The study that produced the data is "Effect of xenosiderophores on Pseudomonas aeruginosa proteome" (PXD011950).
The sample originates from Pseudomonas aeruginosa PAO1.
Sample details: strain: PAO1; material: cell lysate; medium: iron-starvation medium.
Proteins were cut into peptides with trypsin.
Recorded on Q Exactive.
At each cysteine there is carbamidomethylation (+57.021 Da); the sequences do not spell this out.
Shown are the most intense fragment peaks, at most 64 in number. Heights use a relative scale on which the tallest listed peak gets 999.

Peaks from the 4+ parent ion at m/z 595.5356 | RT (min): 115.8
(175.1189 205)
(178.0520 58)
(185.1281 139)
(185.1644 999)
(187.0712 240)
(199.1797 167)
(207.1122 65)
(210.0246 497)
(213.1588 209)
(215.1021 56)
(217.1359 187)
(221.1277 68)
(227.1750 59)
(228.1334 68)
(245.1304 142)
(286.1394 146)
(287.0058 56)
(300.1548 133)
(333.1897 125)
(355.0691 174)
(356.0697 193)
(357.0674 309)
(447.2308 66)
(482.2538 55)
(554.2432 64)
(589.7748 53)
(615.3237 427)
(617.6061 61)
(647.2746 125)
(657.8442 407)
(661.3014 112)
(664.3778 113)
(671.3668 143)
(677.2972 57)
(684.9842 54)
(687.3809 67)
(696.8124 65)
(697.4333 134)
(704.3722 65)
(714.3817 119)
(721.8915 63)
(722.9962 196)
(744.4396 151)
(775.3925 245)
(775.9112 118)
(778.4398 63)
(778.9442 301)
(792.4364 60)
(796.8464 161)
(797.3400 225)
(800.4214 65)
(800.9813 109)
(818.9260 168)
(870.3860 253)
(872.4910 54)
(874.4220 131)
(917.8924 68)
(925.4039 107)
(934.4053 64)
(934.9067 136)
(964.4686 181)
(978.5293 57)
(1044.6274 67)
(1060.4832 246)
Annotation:
- a2+, 185.1644
- b2+, 213.1588
- internal VDA, 286.1394
- internal DAL, 300.1548
- y2+, 333.1897
- y3+, 447.2308
- y5+, 615.3237
- y18+++, 722.9962
- y13++, 796.8464
- y14++, 870.3860
- y7+, 874.4220
- y15-H2O++, 925.4039
- y15++, 934.4053
- y15++ isotope, 934.9067
- y9+, 1060.4832
What it could be:
1) LVDALQFHEEHGEVCPANWK (good)
Mods: only the fixed ones | Formula: C106H155N29O32S | Error: +0.8 ppm | Matched intensity: 35% | Cleavages seen: 9 of 19 | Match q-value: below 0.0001 | Protein match: Thioredoxin peroxidase (PA3529, Q9HY81) | Protein positions: 157-176 | Protein's organism: Pseudomonas aeruginosa | Measured neutral mass: 2378.113 Da